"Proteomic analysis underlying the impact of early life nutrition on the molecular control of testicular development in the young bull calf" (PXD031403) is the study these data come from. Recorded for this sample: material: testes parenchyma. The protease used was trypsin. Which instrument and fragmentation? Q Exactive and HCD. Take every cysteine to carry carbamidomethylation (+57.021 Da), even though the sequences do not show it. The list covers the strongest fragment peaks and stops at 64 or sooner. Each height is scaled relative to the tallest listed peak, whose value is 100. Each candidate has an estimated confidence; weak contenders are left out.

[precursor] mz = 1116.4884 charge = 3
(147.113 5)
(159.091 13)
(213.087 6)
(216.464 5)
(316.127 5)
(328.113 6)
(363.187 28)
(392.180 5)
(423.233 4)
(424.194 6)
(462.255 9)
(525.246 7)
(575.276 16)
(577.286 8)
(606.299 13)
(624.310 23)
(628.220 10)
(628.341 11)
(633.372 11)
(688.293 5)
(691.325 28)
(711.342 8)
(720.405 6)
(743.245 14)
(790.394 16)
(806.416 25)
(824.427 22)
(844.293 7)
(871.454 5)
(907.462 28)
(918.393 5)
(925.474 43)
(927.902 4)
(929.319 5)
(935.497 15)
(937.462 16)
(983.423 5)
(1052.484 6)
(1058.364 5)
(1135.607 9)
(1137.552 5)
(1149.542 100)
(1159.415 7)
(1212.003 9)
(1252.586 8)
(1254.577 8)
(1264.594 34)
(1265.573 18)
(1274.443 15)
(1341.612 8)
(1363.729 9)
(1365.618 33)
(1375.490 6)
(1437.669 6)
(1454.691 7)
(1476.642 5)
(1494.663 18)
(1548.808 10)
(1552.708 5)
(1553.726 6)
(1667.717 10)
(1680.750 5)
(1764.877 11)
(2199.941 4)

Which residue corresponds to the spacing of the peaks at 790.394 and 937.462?
The spacing comes out at 147.068. That corresponds to phenylalanine (F), residue mass 147.068.

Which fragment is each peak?
147.113 -> y1, 363.187 -> y3, 462.255 -> y4, 577.286 -> y5, 691.325 -> y6, 790.394 -> y7, 937.462 -> y8, 1052.484 -> y9, 1149.542 -> y10, 575.276 -> y10^2, 1365.618 -> y12, 1494.663 -> y13, 1680.750 -> y14, 1212.003 -> y22^2, 424.194 -> b5, 525.246 -> b6, 624.310 -> b7, 711.342 -> b8, 824.427 -> b9, 925.474 -> b10, 1137.552 -> b12, 1252.586 -> b13, 1437.669 -> b16, 1667.717 -> b18, 1476.642 -> y13-18, 606.299 -> b7-18, 806.416 -> b9-18, 907.462 -> b10-18, 918.393 -> b19-18^2, 213.087 -> int PD, 316.127 -> int WE, 328.113 -> int PDD, 688.293 -> int PDFVND, 159.091 -> imm W

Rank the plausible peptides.
ASAGHTVSITPDDGGADDWETDPDFVNDVSEK, probability 99%

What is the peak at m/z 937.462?
You are looking at y8 at m/z 937.462, which corresponds to the last 8 residues (FVNDVSEK), charge 1+.